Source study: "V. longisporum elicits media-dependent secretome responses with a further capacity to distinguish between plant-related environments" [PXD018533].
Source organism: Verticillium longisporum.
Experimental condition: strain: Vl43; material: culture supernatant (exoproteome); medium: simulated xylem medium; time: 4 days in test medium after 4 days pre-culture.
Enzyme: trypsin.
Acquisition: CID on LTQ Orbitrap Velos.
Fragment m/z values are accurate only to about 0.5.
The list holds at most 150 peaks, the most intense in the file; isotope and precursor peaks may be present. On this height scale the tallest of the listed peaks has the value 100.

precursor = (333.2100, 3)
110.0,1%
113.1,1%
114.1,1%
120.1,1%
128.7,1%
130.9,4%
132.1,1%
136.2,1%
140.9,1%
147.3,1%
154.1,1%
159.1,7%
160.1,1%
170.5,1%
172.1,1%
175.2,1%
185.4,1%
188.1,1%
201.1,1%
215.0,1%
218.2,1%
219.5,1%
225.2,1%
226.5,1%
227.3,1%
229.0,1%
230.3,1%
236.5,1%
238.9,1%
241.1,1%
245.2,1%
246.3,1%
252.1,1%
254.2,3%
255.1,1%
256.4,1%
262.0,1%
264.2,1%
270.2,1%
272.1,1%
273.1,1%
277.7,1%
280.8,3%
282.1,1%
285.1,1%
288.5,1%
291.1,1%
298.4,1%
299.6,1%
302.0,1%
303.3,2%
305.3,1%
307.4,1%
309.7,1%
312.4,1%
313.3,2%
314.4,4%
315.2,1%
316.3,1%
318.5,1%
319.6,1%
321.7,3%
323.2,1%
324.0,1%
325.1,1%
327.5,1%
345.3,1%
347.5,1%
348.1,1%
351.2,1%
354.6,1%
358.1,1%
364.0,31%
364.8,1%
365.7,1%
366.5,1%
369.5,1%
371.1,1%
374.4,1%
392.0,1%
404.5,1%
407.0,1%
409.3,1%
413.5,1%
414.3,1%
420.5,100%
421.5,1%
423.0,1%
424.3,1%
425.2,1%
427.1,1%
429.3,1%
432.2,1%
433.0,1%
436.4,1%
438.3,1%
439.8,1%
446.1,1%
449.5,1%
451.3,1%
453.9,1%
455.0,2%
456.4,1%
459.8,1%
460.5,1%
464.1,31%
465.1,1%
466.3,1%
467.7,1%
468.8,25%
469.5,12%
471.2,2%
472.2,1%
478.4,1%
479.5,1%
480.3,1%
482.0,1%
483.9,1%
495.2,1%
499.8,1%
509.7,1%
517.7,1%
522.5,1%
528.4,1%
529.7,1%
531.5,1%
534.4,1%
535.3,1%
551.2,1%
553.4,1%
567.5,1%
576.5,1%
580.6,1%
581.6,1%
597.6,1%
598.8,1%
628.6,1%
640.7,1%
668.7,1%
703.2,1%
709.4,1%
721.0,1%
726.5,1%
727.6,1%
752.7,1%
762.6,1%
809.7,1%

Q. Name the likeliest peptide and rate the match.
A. ASIVRPNIK
Confidence: 99%

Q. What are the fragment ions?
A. [(159.1, "b2"), (254.2, "b3-H2O"), (280.8, "y7³⁺"), (314.4, "y5²⁺"), (364.0, "y6²⁺"), (420.5, "y7²⁺"), (464.1, "y8²⁺"), (471.2, "y4"), (472.2, "y4 isotope")]

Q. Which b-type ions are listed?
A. b2.

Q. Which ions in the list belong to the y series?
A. y4, y5, y6, y7 and y8.